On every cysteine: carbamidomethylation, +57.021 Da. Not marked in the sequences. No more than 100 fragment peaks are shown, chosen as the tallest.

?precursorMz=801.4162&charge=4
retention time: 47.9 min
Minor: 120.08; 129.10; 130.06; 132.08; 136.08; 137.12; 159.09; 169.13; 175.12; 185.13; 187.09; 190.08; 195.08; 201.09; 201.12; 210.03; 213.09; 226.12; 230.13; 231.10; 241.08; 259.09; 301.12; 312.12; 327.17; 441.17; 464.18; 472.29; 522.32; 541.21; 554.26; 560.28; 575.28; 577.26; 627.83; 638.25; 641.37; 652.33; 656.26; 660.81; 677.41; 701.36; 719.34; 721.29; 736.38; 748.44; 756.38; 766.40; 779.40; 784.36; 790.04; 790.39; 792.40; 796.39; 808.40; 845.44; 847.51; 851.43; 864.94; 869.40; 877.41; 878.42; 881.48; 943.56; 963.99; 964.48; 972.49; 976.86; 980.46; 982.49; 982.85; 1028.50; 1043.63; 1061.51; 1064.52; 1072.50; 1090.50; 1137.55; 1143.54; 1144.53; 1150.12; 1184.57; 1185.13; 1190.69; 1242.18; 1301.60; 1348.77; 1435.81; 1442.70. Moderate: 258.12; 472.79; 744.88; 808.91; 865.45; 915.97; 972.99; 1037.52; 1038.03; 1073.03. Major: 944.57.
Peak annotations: y1 +R(+10) at 185.13 | y5 at 677.41 | y6 +A at 748.44 | y7 +V at 847.51 | y8 +P at 944.57 | y8++ at 472.79 | y9 +V at 1043.63 | y9++ at 522.32 | y10 +F at 1190.69 | y12 +GT at 1348.77 | y13 +S at 1435.81 | y16++ +PQT at 881.48 | y22++ at 1185.13 | b2 +AW at 258.12 | b6 at 721.29 | a2 at 230.13 | EGN internal at 301.12 | TPQ internal at 327.17 | EGNY internal at 464.18 | imm. F at 120.08 | imm. Y at 136.08 | imm. W at 159.09
Rank 1: AWEGNYLASK(+8)PDTPQTSGTFVPVANELK(+8)R(+10)
Certainty: 0.99
Close rivals: nothing close
Matched intensity: 35%
Bonds covered: 13 of 28
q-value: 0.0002
From protein: Unconventional myosin-Id (MYO1D, O94832)
Protein positions: 822-850
Species: Homo sapiens
Measured neutral mass: 3201.636 Da

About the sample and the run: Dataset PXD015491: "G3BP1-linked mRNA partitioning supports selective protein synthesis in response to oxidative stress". Sample: Homo sapiens. The study asks how the stress granule nucleator G3BP1 partitions mRNAs and proteins under arsenite-induced oxidative stress in prostate cancer PC-3 cells. For proteomics, APEX proximity labelling compared heavy SILAC cells expressing APEX-G3BP1 with light SILAC cells expressing empty APEX vector, with or without arsenite. Biotinylated proteins were pulled down with streptavidin and the light and heavy samples were mixed per run. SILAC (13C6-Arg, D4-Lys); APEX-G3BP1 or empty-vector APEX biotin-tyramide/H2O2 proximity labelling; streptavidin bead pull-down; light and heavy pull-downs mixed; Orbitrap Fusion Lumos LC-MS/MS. Proteins were subjected to digestion with trypsin. Mass spectrometer: Orbitrap Fusion Lumos. Fragmentation method: HCD.